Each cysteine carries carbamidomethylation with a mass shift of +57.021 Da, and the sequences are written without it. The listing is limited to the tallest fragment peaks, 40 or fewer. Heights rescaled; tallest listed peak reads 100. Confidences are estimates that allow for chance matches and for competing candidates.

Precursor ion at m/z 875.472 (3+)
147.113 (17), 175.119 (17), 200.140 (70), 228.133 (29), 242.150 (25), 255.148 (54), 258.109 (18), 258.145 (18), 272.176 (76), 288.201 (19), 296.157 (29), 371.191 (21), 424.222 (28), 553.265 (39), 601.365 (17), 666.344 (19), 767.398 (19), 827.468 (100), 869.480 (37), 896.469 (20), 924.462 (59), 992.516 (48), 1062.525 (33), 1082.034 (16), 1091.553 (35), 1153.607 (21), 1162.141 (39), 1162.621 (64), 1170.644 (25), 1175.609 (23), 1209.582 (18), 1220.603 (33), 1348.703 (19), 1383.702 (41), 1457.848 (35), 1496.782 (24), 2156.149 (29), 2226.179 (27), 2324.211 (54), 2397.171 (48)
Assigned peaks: [(147.113, "y1 +K"), (869.480, "y8"), (1170.644, "y11 +TTV"), (1175.609, "b22 2+"), (258.145, "y2-NH3"), (1153.607, "y11-NH3")]
Best candidate: IIHNNFGIVEGLM[Oxidation]TTVHAITATQK 0.60

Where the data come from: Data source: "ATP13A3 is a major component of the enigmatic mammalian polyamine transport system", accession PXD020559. Sample from Cricetulus griseus. Conditions of this sample: strain: CHO cells; material: cells; extract: membrane fraction. Digestion protease: trypsin. Instrument used: Q Exactive HF. Fragment peaks have been charge-reduced to 1+ wherever their charge could be determined.